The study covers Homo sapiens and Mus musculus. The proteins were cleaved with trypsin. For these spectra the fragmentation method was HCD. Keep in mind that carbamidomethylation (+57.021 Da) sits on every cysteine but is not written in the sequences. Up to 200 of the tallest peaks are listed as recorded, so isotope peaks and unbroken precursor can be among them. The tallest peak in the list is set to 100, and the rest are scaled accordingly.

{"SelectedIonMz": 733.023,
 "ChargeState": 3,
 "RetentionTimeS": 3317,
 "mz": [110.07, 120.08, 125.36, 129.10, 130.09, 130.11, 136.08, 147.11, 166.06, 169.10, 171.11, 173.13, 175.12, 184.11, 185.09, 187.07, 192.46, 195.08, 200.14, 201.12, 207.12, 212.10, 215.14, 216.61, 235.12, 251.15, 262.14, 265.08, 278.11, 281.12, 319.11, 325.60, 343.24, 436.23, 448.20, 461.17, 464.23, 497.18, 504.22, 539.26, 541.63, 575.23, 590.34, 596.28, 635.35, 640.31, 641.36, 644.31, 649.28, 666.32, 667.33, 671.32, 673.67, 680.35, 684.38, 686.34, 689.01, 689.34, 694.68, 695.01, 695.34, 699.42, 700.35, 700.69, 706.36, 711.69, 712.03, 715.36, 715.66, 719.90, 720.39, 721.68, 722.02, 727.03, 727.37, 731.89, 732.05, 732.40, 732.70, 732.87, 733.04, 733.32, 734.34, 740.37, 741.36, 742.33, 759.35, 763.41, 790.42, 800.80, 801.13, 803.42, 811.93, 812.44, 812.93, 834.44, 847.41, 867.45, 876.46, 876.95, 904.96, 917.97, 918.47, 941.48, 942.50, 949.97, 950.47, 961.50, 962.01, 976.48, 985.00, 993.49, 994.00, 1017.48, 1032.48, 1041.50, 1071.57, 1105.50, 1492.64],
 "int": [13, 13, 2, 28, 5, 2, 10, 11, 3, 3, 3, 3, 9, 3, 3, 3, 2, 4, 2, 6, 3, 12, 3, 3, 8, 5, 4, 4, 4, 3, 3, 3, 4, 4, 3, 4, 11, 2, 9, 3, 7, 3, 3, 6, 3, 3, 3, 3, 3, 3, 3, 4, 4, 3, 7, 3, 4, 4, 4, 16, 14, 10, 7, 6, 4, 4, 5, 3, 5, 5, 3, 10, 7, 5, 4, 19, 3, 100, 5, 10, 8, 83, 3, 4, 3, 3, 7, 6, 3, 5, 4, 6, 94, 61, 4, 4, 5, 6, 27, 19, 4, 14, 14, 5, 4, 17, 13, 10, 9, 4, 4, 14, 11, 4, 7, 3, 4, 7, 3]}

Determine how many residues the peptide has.
20 amino acid residues.

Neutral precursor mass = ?
2196.047 Da, which is the difference m/z − 1.00728 multiplied by 3.

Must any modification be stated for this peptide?
Yes, specifically oxidation on M4.

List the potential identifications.
NPSM(ox)EPSASTPFRVTGFLSR
Reliability: 90%

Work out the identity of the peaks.
- y1, 175.12
- y10++, 590.34
- y12++, 684.38
- y13++, 719.90
- y14++, 763.41
- y15++, 811.93
- y16++, 876.46
- y17++, 949.97
- y18++, 993.49
- y19+++, 695.01
- b2, 212.10
- b14++, 759.35
- y15-NH3++, 803.42
- y16-H2O++, 867.45
- y17-CH4SO++, 917.97
- y17-NH3++, 941.48
- b2-NH3, 195.08
- b3-H2O, 281.12
- a2, 184.11
- p-CH4SO+++, 711.69
- p-H2O+++, 727.03
- imm. F, 120.08
- y19+++ iso1, 695.34
- p-CH4SO+++ iso1, 712.03
- y15++ iso1, 812.44
- y16++ iso1, 876.95
- y17-CH4SO++ iso1, 918.47
- y17++ iso1, 950.47